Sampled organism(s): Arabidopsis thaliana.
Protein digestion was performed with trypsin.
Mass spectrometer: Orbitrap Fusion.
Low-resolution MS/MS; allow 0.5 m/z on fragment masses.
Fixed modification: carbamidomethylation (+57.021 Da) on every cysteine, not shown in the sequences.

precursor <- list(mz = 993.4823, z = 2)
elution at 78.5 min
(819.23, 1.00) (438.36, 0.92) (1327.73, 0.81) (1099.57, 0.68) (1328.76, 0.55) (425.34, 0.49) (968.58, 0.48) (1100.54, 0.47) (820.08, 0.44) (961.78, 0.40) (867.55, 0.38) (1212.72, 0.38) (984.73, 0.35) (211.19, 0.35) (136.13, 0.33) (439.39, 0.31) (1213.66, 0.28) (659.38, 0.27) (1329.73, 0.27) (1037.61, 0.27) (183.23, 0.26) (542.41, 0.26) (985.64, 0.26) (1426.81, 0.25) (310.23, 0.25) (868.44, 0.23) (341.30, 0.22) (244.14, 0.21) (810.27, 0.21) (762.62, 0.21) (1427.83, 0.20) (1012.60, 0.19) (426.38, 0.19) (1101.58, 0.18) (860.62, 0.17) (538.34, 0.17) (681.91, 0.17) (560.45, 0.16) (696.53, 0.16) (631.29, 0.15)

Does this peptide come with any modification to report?
No, nothing to report.

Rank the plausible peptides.
EGYPLVDIMTGENEPPPK
Match confidence: very high
Not ruled out: n/a

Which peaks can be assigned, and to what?
244.14 -> y2+ | 341.30 -> y3+ | 438.36 -> y4+ | 867.55 -> y8+ | 968.58 -> y9+ | 1099.57 -> y10+ | 1212.72 -> y11+ | 1327.73 -> y12+ | 1426.81 -> y13+ | 819.23 -> y15++ | 560.45 -> b5+ | 659.38 -> b6+ | 542.41 -> b5-H2O+ | 631.29 -> a6+ | 984.73 -> parent-H2O++ | 136.13 -> immonium Y | 439.39 -> y4+ 13C | 868.44 -> y8+ 13C | 1100.54 -> y10+ 13C | 1213.66 -> y11+ 13C | 1328.76 -> y12+ 13C | 1427.83 -> y13+ 13C

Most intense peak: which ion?
The peak at m/z 819.23 is the ion y15++, which here means the last 15 residues (PLVDIMTGENEPPPK), charge 2+.

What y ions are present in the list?
y2, y3, y4, y8, y9, y10, y11, y12, y13 and y15.

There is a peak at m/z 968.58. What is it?
The identity of the m/z 968.58 peak is y9+: the last 9 residues (TGENEPPPK), charge 1+.

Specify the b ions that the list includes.
b5 and b6.